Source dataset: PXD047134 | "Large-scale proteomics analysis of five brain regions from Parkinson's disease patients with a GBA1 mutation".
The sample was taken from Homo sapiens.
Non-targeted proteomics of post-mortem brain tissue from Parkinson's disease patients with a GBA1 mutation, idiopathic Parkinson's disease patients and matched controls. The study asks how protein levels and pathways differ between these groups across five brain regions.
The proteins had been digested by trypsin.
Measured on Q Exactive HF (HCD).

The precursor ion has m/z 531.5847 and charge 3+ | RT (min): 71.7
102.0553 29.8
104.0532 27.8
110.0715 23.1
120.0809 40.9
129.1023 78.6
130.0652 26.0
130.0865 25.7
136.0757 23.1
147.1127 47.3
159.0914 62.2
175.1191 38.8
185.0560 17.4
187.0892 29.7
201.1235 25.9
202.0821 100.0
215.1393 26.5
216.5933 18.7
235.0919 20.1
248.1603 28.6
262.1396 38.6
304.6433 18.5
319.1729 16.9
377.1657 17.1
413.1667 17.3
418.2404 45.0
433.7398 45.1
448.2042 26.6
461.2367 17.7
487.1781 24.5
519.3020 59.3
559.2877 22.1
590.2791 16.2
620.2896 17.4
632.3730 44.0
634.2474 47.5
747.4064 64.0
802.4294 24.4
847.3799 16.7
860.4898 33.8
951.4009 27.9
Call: KLGEMWNNTAADDK
Estimated confidence: 90%
Chemical formula: C67H105N19O24S
Mass error: +1.4 ppm
Matched intensity: 30%
Bond coverage: 6 of 13
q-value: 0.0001
Interpreted peaks: y1+ 147.1127, y2+ 262.1396, y3+ 377.1657, y4+ 448.2042, y6+ 620.2896, b5+ 559.2877, y1-H2O+ 129.1023, y1-NH3+ 130.0865, E immonium 102.0553, M immonium 104.0532, W immonium 159.0914
Likely also present: HM(ox)MAFIEQEANEK (3+, m/z 531.90): y4+ 461.2367, b4+ 487.1781, y5+ 590.2791, b5+ 634.2474, y7+ 847.3799